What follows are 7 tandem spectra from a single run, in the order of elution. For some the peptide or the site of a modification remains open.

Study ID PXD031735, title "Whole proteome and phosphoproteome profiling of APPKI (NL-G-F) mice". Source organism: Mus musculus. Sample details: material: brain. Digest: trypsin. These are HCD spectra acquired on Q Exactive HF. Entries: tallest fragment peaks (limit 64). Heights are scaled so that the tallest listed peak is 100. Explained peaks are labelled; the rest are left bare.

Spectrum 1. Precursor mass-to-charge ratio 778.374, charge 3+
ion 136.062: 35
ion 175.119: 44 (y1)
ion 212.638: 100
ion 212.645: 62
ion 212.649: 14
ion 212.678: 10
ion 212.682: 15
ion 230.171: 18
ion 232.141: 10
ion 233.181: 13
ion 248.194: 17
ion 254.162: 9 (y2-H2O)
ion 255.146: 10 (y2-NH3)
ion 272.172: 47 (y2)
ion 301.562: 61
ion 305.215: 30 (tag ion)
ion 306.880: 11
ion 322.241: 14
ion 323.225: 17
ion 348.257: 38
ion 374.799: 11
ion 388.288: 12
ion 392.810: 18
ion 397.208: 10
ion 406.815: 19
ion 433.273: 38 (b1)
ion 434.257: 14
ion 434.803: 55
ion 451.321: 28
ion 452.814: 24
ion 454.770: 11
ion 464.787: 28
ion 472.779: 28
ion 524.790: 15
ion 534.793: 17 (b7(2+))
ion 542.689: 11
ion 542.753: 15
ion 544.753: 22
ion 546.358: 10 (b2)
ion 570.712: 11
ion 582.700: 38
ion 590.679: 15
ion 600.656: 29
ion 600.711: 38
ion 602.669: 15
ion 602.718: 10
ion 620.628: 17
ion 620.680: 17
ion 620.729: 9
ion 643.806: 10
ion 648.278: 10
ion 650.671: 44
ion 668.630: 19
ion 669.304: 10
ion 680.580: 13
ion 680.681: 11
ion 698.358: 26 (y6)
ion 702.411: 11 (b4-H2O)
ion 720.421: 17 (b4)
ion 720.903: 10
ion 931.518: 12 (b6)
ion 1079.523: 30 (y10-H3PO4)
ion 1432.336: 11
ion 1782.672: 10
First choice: (tmtpro)-QLSSPNHSPSQS(ph)PNQSPR picked at isotope +1 (70%) / (tmtpro)-QLSSPNHS(ph)PSQSPNQSPR picked at isotope +1 (10%) / (tmtpro)-QLSSPNHSPS(ph)QSPNQSPR picked at isotope +1 (5%) / (tmtpro)-QLSSPNHSPSQSPNQS(ph)PR picked at isotope +1 (5%)

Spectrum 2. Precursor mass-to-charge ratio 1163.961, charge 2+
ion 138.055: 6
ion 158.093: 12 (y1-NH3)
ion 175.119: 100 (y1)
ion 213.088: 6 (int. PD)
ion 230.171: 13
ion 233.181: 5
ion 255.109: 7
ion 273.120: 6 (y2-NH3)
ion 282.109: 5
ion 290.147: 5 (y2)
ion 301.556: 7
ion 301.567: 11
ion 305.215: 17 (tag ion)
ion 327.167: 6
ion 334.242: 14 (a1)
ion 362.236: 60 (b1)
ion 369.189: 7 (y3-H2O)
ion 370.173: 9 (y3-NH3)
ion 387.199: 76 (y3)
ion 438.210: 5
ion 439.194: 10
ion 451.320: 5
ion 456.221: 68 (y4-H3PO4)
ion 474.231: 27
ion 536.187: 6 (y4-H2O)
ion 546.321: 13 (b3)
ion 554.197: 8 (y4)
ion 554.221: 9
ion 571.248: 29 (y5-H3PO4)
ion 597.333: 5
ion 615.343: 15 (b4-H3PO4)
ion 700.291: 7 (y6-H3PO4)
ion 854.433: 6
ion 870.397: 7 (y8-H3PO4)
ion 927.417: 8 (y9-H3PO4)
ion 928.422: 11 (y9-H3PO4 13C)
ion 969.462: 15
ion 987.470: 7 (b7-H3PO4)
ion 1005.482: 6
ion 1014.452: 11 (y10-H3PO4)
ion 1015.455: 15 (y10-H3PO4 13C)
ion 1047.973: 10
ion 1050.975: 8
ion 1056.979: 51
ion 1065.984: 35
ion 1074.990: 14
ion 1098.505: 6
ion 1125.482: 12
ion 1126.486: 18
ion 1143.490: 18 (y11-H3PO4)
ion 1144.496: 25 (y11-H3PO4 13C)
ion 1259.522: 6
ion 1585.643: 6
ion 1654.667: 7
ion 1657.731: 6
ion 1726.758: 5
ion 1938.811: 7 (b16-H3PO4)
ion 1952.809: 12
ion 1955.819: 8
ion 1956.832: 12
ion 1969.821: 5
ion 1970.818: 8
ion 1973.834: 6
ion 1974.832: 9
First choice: (tmtpro)-GPSS(ph)QEDESGGLEDS(ph)PDR picked at isotope +1 (98%)

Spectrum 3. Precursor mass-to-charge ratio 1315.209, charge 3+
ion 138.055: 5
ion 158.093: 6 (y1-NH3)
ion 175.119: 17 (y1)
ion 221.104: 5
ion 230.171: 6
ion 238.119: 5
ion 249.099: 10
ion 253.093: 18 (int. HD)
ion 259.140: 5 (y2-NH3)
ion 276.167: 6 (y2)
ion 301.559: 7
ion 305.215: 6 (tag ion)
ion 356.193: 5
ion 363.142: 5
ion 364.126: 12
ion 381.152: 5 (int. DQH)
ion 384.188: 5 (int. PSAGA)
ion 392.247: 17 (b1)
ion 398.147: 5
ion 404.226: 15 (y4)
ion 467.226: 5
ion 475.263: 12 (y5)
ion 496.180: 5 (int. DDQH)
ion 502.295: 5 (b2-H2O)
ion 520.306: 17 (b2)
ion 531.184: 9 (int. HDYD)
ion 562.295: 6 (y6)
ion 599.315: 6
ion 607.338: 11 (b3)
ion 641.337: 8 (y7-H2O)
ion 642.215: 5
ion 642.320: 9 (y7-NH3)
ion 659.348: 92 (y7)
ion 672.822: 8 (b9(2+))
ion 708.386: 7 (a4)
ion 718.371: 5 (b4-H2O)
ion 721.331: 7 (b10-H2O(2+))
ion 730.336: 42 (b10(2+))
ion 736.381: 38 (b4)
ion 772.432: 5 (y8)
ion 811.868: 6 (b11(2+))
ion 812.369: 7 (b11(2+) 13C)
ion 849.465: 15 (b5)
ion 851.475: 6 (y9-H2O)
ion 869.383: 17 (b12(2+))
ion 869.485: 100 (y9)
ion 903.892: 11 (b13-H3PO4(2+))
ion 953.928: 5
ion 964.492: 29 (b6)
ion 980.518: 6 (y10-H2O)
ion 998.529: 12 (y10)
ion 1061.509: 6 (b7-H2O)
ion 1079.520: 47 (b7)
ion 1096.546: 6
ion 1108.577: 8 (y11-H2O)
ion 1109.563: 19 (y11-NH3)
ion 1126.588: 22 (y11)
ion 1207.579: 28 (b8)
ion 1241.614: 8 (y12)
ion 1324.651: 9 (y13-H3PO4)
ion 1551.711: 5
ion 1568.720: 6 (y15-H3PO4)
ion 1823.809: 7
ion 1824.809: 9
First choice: (tmtpro)-SQSELDDQHDYDS(ph)VASDEDT(ph)DQEPLPSAGATR picked at isotope +1 (65%) / (tmtpro)-SQSELDDQHDYDSVAS(ph)DEDT(ph)DQEPLPSAGATR picked at isotope +1 (25%)

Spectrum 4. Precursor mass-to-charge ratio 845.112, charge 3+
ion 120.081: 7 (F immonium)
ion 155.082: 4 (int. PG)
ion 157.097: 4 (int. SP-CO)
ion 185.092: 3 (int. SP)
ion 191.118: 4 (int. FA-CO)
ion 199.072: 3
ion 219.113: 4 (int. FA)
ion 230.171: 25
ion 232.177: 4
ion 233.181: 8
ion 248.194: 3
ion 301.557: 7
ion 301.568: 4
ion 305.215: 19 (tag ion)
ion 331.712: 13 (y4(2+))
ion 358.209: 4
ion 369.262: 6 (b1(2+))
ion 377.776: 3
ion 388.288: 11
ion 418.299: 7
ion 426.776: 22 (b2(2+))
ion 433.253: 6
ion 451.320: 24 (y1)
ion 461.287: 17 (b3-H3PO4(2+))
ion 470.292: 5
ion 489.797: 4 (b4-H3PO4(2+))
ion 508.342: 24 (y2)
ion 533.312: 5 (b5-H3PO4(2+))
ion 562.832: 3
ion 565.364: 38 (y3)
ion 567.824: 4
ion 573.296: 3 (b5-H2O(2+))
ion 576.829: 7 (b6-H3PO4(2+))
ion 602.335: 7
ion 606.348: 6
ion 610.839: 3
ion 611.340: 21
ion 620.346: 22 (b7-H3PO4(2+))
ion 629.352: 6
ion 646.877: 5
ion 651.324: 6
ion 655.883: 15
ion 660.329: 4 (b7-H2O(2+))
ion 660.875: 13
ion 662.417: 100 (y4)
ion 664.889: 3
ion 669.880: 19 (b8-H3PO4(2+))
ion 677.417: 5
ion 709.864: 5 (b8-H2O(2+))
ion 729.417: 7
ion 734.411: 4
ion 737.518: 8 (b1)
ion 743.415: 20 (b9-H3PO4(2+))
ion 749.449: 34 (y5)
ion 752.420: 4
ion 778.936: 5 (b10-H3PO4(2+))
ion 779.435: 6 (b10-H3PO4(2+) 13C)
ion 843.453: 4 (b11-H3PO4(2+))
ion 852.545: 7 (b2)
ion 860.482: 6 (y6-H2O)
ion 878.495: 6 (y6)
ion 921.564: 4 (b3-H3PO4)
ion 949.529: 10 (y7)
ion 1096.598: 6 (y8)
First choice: (tmtpro)-K(tmtpro)DS(ph)GSSSVFAESPGGK(tmtpro) picked at isotope +1 (90%) / (tmtpro)-K(tmtpro)DSGS(ph)SSVFAESPGGK(tmtpro) picked at isotope +1 (5%)

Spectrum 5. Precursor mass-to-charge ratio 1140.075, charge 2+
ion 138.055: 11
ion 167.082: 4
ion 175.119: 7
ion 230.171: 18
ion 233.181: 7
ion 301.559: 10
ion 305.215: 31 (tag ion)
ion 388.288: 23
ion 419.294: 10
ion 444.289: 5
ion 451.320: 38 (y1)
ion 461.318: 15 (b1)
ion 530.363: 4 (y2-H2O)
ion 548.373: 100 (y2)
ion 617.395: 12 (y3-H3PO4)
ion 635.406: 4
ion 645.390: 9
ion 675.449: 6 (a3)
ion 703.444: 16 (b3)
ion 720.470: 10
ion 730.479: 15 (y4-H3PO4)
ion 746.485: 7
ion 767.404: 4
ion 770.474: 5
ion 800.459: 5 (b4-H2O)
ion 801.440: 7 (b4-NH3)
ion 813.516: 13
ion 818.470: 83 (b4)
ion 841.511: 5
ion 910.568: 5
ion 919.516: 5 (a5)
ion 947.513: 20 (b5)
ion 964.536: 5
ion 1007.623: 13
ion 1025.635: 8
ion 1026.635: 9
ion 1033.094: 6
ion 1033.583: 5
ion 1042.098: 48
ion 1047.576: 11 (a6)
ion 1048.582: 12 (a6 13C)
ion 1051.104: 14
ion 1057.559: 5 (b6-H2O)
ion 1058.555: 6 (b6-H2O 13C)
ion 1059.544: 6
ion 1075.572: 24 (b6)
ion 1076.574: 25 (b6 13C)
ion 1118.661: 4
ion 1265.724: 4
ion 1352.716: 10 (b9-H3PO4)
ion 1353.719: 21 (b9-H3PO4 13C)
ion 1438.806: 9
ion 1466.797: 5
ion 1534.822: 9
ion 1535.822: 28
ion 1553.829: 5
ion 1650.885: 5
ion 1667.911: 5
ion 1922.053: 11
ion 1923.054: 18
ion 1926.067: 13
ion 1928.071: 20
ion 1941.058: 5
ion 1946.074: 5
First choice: (tmtpro)-RLEDEQPPT(ph)LS(ph)PK(tmtpro) picked at isotope +1 (99%)

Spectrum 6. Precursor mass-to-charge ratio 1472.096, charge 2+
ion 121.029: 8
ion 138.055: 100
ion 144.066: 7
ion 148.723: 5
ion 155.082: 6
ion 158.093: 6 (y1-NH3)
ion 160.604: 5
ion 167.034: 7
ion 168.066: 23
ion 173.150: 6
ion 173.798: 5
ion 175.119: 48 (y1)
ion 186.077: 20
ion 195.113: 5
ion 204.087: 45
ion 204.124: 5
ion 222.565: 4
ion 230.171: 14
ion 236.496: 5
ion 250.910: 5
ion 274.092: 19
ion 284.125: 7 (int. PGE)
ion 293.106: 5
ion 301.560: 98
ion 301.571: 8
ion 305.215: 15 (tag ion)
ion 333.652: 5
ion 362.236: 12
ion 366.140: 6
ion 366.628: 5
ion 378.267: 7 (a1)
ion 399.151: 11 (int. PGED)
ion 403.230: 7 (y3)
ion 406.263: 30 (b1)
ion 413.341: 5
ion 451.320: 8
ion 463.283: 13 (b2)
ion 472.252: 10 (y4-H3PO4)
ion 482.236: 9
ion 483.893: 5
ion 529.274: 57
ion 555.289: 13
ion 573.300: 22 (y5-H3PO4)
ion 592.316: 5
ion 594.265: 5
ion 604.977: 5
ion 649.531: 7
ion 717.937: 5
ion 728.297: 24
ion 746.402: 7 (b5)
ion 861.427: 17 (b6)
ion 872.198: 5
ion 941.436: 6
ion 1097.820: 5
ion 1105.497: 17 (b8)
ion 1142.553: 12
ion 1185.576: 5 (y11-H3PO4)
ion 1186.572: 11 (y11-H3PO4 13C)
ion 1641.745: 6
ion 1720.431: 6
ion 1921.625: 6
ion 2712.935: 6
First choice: (tmtpro)-TGPGEDEDGEDT(ph)APESALDTS(ph)LDR picked at isotope +2 (85%)

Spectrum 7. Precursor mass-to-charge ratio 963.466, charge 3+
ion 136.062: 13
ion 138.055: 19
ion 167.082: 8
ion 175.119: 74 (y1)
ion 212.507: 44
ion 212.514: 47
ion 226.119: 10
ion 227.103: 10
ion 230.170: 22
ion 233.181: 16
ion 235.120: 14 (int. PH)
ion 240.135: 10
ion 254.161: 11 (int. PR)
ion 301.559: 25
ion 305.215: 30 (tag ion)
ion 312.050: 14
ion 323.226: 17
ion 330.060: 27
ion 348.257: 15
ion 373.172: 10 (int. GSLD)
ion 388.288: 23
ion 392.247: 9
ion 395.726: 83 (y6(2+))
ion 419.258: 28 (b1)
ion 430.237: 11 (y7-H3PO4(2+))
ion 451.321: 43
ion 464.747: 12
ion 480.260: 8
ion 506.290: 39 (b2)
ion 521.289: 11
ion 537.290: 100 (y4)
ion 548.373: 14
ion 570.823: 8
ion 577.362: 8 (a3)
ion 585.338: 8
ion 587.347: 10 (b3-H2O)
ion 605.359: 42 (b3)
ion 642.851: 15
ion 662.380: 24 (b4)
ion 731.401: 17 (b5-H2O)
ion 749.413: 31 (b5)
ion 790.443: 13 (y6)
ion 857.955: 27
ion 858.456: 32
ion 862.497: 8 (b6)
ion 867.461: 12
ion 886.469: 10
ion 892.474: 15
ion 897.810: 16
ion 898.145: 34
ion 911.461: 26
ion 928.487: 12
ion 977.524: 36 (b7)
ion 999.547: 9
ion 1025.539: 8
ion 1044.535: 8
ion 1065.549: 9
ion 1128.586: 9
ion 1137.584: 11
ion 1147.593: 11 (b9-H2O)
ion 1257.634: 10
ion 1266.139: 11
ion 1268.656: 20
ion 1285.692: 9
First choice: (tmtpro)-NSVGSLDSTIEGSVIS(ph)S(ph)PRPHQR picked at isotope +1 (40%) / (tmtpro)-NSVGSLDSTIEGS(ph)VISS(ph)PRPHQR picked at isotope +1 (20%) / (tmtpro)-NSVGSLDST(ph)IEGSVISS(ph)PRPHQR picked at isotope +1 (20%) / (tmtpro)-NSVGSLDS(ph)TIEGSVISS(ph)PRPHQR picked at isotope +1 (15%)